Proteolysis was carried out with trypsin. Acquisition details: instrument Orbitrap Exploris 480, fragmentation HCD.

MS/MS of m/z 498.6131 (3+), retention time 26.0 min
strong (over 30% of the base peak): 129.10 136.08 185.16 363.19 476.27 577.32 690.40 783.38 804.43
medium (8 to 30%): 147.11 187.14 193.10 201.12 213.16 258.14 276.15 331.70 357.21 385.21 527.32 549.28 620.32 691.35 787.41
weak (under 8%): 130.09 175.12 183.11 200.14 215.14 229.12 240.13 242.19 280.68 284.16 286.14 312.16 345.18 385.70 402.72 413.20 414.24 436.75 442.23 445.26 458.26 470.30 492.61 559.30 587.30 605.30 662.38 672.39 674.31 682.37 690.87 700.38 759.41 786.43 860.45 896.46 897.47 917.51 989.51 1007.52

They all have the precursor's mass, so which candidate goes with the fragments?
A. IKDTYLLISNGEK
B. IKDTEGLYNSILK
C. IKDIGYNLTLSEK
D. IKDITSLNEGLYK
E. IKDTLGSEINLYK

C, sequence IKDIGYNLTLSEK. Number of matched b and y ions: 6 for A, 7 for B, 13 for C, 5 for D and 5 for E.

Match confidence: confident
Fragment ions: 577.32: y5; 476.27: y4; 363.19: y3; 136.08: immonium Y; 129.10: y1-H2O; 690.40: y6; 147.11: y1; 201.12: int. LS; 276.15: y2; 187.14: int. LT-CO; 357.21: b3; 258.14: y2-H2O; 527.32: b5; 215.14: int. LT; 130.09: y1-NH3; 672.39: y6-H2O; 402.72: b7++; 690.87: y12++; 917.51: b8; 458.26: y4-H2O; 183.11: int. LS-H2O; 242.19: b2; 492.61: parent-H2O+++; 286.14: int. DIG; 345.18: y3-H2O; 470.30: b4; 229.12: int. DI